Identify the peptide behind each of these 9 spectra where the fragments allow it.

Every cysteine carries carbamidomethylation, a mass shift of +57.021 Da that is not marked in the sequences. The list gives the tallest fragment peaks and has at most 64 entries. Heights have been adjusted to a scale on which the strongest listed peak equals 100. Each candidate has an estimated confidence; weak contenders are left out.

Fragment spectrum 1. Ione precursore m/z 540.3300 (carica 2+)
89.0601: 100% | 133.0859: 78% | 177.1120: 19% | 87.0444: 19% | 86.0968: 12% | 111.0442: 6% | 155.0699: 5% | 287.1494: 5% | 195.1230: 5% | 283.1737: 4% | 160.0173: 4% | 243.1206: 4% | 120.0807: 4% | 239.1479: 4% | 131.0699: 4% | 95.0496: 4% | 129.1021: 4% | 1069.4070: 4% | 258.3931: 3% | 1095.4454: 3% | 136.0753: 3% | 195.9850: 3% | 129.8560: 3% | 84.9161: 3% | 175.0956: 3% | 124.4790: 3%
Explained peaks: no assignments
Ranking: unknown
Precursor neutral mass: 1078.645 Da

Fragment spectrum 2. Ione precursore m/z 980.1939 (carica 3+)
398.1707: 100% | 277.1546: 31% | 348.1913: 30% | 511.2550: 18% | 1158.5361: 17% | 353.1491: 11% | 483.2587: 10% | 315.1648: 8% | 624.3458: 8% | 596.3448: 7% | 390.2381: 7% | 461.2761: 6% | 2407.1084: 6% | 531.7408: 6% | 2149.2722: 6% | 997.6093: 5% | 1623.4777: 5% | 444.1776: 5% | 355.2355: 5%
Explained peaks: no assignments
Ranking: unassigned
Precursor neutral mass: 2937.560 Da

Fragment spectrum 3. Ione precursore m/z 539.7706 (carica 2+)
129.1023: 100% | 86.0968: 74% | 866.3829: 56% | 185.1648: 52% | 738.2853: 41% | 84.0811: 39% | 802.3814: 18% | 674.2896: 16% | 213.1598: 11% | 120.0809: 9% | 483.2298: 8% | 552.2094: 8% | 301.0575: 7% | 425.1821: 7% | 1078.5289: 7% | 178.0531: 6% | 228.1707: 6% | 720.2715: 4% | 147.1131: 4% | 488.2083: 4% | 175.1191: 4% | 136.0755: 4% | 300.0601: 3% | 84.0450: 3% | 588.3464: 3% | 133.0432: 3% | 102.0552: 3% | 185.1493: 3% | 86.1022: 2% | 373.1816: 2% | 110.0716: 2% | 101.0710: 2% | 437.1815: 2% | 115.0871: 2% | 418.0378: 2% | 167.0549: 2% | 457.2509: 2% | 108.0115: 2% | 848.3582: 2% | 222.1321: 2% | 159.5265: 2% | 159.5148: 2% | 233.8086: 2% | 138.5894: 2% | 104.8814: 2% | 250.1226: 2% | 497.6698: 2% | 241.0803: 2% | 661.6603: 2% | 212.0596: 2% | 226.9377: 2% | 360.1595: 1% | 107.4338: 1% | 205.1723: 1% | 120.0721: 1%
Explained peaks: 437.18 = y3 | 552.21 = y4 | 738.29 = y5 | 866.38 = y6 | 483.23 = y7(2+) | 213.16 = b2 | 457.25 = b7(2+) | 102.06 = y1-CH4SO | 373.18 = y3-CH4SO | 488.21 = y4-CH4SO | 674.29 = y5-CH4SO | 720.27 = y5-H2O | 802.38 = y6-CH4SO | 425.18 = y6-NH3(2+) | 185.16 = a2 | 1078.53 = precursor | 228.17 = internal VK | 84.08 = K-NH3 immonium | 86.10 = L/I immonium
Ranking:
1. IVKWDRDM(+15.99) [90%]
Calculated monoisotopic mass: 1077.5277 Da
Protein match: Beta-2-microglobulin (B2M, P61769)
Precursor neutral mass: 1077.527 Da

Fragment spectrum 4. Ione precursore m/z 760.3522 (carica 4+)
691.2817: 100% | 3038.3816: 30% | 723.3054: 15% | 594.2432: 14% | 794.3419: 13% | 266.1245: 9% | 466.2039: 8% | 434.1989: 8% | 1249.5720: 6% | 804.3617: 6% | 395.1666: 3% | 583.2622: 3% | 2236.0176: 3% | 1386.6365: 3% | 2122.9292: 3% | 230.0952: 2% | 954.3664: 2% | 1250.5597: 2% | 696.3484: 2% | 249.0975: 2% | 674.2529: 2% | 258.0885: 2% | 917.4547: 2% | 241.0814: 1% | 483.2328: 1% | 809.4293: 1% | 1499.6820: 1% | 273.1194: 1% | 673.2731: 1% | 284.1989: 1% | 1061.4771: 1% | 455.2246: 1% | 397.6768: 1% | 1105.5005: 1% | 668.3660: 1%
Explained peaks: 434.20 = y4 | 691.28 = y6 | 804.36 = y7 | 917.45 = y8 | 1105.50 = y10 | 1249.57 = y12 | 1386.64 = y13 | 1499.68 = y14 | 266.12 = b2 | 395.17 = b3 | 466.20 = b4 | 723.31 = b6 | 794.34 = b7 | 397.68 = b7(2+) | 954.37 = b8 | 1061.48 = b20(2+) | 273.12 = y2-NH3 | 673.27 = y6-H2O | 674.25 = y6-NH3 | 249.10 = b2-NH3 | 3038.38 = precursor | 230.10 = internal PC-CO | 258.09 = internal PC | 284.20 = internal GLI
Ranking:
1. HQEAQEACSSQGLILHGSGMLLPCGSDR [99%]
Calculated monoisotopic mass: 3037.3804 Da
Protein match: Amyloid beta precursor like protein 1 (APLP1, P51693)
Precursor neutral mass: 3037.380 Da

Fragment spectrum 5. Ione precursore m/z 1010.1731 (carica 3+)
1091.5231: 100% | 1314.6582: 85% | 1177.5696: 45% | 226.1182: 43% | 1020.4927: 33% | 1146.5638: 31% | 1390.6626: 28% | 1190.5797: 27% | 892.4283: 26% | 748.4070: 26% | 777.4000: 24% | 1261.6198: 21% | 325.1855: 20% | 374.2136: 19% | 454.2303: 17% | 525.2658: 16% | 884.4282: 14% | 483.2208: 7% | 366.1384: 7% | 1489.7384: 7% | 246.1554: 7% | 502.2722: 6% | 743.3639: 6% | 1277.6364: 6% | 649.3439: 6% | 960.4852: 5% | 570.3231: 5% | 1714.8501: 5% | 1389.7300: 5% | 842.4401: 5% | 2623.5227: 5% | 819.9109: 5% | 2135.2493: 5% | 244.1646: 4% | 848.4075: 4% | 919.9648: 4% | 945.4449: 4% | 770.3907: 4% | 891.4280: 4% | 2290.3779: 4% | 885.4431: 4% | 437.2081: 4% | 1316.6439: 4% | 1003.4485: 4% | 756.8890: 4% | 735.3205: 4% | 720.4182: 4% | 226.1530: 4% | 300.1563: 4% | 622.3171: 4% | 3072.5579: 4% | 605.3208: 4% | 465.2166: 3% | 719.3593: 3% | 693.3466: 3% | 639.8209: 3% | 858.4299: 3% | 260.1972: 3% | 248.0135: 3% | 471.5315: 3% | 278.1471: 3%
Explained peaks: 246.16 = y2 | 374.21 = y4 | 502.27 = y5 | 649.34 = y6 | 777.40 = y7 | 892.43 = y8 | 1020.49 = y9 | 1091.52 = y10 | 1190.58 = y11 | 1261.62 = y12 | 1390.66 = y13 | 1489.74 = y14 | 1714.85 = y16 | 748.41 = b7 | 960.49 = b9 | 1146.56 = b10 | 622.32 = b11(2+) | 1314.66 = b12 | 770.39 = b14(2+) | 819.91 = b15(2+) | 884.43 = b16(2+) | 919.96 = b17(2+) | 1003.45 = y9-NH3 | 720.42 = a7 | 226.12 = internal PQ | 300.16 = internal VEA | 325.19 = internal PQV | 454.23 = internal PQVE | 465.22 = internal QAQH | 525.27 = internal PQVEA
Ranking:
1. ALVQAQHPDWPAPQVEAVAQDQFQGAAR [99%]
Calculated monoisotopic mass: 3027.4951 Da
Protein match: Hyaluronidase-1 (HYAL1, Q12794)
Precursor neutral mass: 3027.497 Da

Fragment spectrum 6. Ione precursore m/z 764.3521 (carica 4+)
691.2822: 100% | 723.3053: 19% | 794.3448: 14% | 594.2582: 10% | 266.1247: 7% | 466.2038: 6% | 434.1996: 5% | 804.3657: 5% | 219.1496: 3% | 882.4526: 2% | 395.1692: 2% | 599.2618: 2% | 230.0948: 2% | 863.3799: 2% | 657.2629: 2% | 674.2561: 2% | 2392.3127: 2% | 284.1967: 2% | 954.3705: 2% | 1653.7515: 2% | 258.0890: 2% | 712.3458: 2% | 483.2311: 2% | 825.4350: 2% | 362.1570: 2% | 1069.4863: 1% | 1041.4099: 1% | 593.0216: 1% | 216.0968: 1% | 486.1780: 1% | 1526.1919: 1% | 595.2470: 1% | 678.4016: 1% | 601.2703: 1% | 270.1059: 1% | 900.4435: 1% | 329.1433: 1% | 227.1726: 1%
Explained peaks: 434.20 = y4 | 691.28 = y6 | 804.37 = y7 | 266.12 = b2 | 395.17 = b3 | 466.20 = b4 | 594.26 = b5 | 723.31 = b6 | 362.16 = b6(2+) | 794.34 = b7 | 954.37 = b8 | 1041.41 = b9 | 657.26 = b12(2+) | 674.26 = y6-NH3 | 216.10 = internal SQ | 230.09 = internal PC-CO | 258.09 = internal PC | 284.20 = internal GLI | 329.14 = internal QEA
Ranking:
1. HQEAQEACSSQGLILHGSGM(+15.99)LLPCGSDR [90%]
Calculated monoisotopic mass: 3053.3753 Da
Protein match: Amyloid beta precursor like protein 1 (APLP1, P51693)
Precursor neutral mass: 3053.379 Da

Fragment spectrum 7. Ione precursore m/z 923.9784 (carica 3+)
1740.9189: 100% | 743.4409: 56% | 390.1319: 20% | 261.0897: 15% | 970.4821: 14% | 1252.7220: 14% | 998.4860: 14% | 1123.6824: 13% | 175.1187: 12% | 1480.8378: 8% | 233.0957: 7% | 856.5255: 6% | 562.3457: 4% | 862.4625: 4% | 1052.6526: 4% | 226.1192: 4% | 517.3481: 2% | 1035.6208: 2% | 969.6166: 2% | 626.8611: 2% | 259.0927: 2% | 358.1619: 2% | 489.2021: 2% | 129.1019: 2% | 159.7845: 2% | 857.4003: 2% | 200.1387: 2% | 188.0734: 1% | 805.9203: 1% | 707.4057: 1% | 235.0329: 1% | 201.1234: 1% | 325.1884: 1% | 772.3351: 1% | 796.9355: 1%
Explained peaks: no assignments
Ranking: unassigned
Precursor neutral mass: 2768.913 Da

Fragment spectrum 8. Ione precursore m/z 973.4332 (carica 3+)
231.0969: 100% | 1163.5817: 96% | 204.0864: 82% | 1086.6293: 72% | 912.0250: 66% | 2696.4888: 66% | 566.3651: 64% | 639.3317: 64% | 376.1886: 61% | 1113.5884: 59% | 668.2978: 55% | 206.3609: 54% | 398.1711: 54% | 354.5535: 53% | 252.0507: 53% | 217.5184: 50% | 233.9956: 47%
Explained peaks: no assignments
Ranking: unknown
Precursor neutral mass: 2917.278 Da

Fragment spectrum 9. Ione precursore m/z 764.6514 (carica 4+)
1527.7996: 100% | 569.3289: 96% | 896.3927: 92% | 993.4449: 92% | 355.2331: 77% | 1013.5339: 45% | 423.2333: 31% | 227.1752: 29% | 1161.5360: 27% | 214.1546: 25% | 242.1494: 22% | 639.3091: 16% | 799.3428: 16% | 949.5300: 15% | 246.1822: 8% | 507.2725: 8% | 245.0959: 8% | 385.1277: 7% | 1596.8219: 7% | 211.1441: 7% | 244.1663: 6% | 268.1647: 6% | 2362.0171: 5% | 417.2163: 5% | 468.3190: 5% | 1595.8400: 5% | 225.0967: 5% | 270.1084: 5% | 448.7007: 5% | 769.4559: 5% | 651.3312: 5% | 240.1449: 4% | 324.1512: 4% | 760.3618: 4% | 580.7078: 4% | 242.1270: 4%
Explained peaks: 423.23 = y3 | 639.31 = y5 | 799.34 = y6 | 896.39 = y7 | 448.70 = y7(2+) | 993.44 = y8 | 1161.54 = y10 | 227.18 = b2 | 355.23 = b3 | 468.32 = b4 | 211.14 = internal LP | 214.15 = internal LQ-CO | 242.15 = internal LQ | 268.16 = internal PLG
Ranking:
1. LLQLPLGFLYVHHTYVPAPPCTDFTR [90%]
Calculated monoisotopic mass: 3054.5790 Da
Protein match: N-acetylmuramoyl-L-alanine amidase (PGLYRP2, Q96PD5)
Precursor neutral mass: 3054.576 Da

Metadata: Origin (species): Homo sapiens. The digestion used trypsin. Run on Q Exactive. The peak lists were processed by MaxQuant, which moves fragments of known charge to their 1+ m/z.